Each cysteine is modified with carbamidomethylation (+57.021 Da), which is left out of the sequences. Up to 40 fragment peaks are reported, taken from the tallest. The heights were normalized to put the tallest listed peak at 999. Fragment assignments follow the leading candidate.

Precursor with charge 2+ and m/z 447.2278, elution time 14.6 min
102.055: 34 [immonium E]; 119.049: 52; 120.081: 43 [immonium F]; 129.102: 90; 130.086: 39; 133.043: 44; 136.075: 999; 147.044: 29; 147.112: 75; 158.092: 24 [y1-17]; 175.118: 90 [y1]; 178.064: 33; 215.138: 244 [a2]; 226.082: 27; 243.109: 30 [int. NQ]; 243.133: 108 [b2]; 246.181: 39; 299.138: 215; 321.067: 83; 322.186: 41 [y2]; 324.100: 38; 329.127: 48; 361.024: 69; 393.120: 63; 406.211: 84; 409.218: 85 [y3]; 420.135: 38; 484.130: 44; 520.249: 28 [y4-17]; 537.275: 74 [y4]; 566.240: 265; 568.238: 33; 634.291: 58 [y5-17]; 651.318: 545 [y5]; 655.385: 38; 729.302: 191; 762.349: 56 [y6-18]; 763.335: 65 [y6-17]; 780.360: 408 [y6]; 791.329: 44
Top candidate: IENQSFR (confident, 99%)
Elemental formula: C38H60N12O13; Error: +0.9 ppm; Intensity explained: 42%; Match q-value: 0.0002; Residues whose order the peaks leave open: none

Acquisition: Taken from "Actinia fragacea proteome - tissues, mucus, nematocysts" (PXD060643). organism=Actinia fragacea. Sample conditions: material: nematocysts; extract: SDT buffer protein extract, trypsin digest. Cleaved with trypsin. Acquisition was done on Q Exactive HF.